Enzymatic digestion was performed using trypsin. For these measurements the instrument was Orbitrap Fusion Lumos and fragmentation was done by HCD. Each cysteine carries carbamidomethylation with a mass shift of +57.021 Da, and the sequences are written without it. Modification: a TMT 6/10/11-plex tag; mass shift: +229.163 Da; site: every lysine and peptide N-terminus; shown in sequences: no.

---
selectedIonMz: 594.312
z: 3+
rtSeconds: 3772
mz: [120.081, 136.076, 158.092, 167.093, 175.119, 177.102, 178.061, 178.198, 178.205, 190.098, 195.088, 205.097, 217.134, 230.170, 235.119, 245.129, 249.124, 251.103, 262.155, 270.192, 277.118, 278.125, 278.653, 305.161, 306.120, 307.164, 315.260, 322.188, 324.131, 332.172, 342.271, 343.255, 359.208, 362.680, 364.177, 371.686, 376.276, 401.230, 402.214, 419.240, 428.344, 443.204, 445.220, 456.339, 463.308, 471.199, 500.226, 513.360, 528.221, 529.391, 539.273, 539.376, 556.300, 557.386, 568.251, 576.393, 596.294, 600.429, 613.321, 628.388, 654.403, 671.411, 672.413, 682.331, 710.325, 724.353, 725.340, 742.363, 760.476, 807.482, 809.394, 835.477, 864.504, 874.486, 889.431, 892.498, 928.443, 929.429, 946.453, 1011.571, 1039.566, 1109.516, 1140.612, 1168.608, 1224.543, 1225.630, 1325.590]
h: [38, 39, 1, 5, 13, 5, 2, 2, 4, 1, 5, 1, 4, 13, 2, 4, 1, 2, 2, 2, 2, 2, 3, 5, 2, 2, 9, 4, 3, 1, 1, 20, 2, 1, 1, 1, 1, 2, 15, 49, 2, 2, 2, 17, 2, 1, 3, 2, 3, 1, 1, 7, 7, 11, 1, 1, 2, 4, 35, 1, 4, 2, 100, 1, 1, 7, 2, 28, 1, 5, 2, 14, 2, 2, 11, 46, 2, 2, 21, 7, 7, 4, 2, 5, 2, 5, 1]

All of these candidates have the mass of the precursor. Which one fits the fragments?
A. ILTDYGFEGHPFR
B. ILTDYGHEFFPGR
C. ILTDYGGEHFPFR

Option A, ILTDYGFEGHPFR. The number of matched b and y ions is 24 for A, 13 for B and 15 for C.

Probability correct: 99%
Assigned peaks:
175.119: y1
322.188: y2
419.240: y3
556.300: y4
278.653: y4²⁺
613.321: y5
307.164: y5²⁺
742.363: y6
371.686: y6²⁺
889.431: y7
445.220: y7²⁺
946.453: y8
1109.516: y9
1224.543: y10
1325.590: y11
343.255: b1
456.339: b2
557.386: b3
672.413: b4
835.477: b5
892.498: b6
1039.566: b7
1168.608: b8
1225.630: b9
158.092: y1-NH3
305.161: y2-NH3
401.230: y3-H2O
402.214: y3-NH3
539.273: y4-NH3
596.294: y5-NH3
724.353: y6-H2O
725.340: y6-NH3
362.680: y6-H2O²⁺
928.443: y8-H2O
929.429: y8-NH3
539.376: b3-H2O
654.403: b4-H2O
874.486: b6-H2O
315.260: a1
428.344: a2
529.391: a3
807.482: a5
864.504: a6
1011.571: a7
1140.612: a8
167.093: int GH-CO
177.102: int GF-CO
195.088: int GH
205.097: int GF
217.134: int PF-CO
235.119: int HP
245.129: int PF
249.124: int FE-CO
277.118: int FE
306.120: int EGH-H2O
324.131: int EGH
471.199: int FEGH
120.081: immonium F
136.076: immonium Y
230.170: whole tag